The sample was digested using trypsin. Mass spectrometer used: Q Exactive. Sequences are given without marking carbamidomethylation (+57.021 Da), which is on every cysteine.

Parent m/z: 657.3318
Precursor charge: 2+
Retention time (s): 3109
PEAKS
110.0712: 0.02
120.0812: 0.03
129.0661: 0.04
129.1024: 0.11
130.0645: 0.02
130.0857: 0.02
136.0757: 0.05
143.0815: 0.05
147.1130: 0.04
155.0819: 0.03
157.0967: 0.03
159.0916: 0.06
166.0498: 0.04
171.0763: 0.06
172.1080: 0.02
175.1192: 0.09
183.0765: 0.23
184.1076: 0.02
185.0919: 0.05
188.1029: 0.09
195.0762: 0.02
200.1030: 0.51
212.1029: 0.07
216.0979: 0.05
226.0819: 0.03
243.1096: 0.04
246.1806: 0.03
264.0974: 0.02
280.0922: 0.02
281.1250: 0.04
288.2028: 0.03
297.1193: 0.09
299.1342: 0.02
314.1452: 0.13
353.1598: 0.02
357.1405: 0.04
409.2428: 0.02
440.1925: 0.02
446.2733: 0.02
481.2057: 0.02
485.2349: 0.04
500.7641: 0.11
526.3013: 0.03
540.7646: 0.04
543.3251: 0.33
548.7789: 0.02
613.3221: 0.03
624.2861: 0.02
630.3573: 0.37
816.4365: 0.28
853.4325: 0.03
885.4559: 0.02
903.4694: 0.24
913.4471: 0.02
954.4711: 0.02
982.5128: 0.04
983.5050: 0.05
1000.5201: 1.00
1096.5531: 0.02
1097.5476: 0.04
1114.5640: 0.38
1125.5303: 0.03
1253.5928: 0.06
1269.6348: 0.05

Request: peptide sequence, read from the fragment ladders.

The precursor's neutral mass is 1312.649 Da, given m/z 657.3318 and charge 2+.

y series from the C-terminal end, starting value H2O + H+ (19.018):
y1 175.1192: +156.1014 = R
y2 288.2028: +113.0836 = L/I
y4 446.2733: +158.0705 = a gap that could be A + S, or G + T
y5 543.3251: +97.0518 = P
y6 630.3573: +87.0322 = S
y7 816.4365: +186.0792 = W
y8 903.4694: +87.0329 = S
y9 1000.5201: +97.0507 = P
y10 1114.5640: +114.0439 = N
From the final y ion to the whole peptide (MH+): 199.09 = a gap that could be A + Q

b ladder from the N-terminus, baseline proton = 1.007:
b2 200.1030: +199.0957 = a gap that could be A + Q
b3 314.1452: +114.0422 = N

Reading, N- to C-terminus: <199.0957>NPSWSP<158.0705>LR (unresolved stretches are given as masses). Mass does not tell L from I, so L stands for either.

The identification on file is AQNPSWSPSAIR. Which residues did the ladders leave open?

- AQ: calculated 199.096, observed 199.0957
- SA: calculated 158.069, observed 158.0705
Whole peptide: calculated 1312.652 Da, measured 1312.649.

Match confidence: secure
Interpreted peaks: {"175.1192": "y1 +R", "288.2028": "y2 +I", "446.2733": "y4 +SA", "543.3251": "y5 +P", "630.3573": "y6 +S", "816.4365": "y7 +W", "903.4694": "y8 +S", "1000.5201": "y9 +P", "500.7641": "y9²⁺", "1114.5640": "y10 +N", "200.1030": "b2 +AQ", "314.1452": "b3 +N", "526.3013": "y5-NH3", "885.4559": "y8-H2O", "982.5128": "y9-H2O", "1096.5531": "y10-H2O", "1097.5476": "y10-NH3", "548.7789": "y10-H2O²⁺", "183.0765": "b2-NH3", "297.1193": "b3-NH3", "481.2057": "b5-NH3", "172.1080": "a2", "157.0967": "int. PS-CO", "184.1076": "int. NP-CO", "185.0919": "int. PS", "212.1029": "int. NP", "243.1096": "int. QN", "281.1250": "int. NPS-H2O", "299.1342": "int. NPS", "159.0916": "W immonium"}